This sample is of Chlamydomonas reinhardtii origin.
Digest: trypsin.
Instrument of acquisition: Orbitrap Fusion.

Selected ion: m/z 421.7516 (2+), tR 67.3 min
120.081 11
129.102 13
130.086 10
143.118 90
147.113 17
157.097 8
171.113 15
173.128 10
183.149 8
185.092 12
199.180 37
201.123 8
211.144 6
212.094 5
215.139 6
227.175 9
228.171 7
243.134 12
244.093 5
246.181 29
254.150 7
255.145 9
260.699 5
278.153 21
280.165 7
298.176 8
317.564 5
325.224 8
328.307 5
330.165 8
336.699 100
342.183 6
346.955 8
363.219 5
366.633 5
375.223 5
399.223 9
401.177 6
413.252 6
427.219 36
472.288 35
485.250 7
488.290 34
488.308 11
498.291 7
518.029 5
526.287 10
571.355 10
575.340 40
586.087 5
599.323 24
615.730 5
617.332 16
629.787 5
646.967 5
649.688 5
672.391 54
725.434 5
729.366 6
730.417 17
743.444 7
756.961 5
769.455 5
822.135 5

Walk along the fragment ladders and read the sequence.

Since the precursor at m/z 421.7516 has charge 2+, its neutral mass is 841.489 Da.

The y ions, taken from the C-terminus, build up from water plus a proton (19.018):
y1 147.113: +128.095 = K
y2 246.181: +99.068 = V
y3 375.223: +129.042 = E
y4 488.308: +113.085 = L/I
y5 575.340: +87.032 = S
y6 672.391: +97.051 = P
What is left from the last y ion to MH+: 170.10 = tentatively A + V, or G + L/I, order unknown

That gives {170.10}PSLEVK; these steps do not settle the rest. L stands for leucine or isoleucine, which have the same mass.

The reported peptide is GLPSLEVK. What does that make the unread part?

- GL: calculated 170.106, observed 170.10
Calculated mass 841.491 Da; observed 841.489 Da.

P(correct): 0.99
What each peak is:
  129.102 y1-H2O
  130.086 y1-NH3
  143.118 a2
  147.113 y1
  157.097 PS-CO internal
  171.113 b2
  173.128 SL-CO internal
  183.149 LP-CO internal
  185.092 PS internal
  201.123 SL internal
  211.144 LP internal
  215.139 LE-CO internal
  228.171 y2-H2O
  243.134 LE internal
  246.181 y2
  280.165 LPS-H2O internal
  298.176 LPS internal
  330.165 SLE internal
  336.699 y6++
  375.223 y3
  427.219 PSLE internal
  488.308 y4
  526.287 PSLEV internal
  575.340 y5
  672.391 y6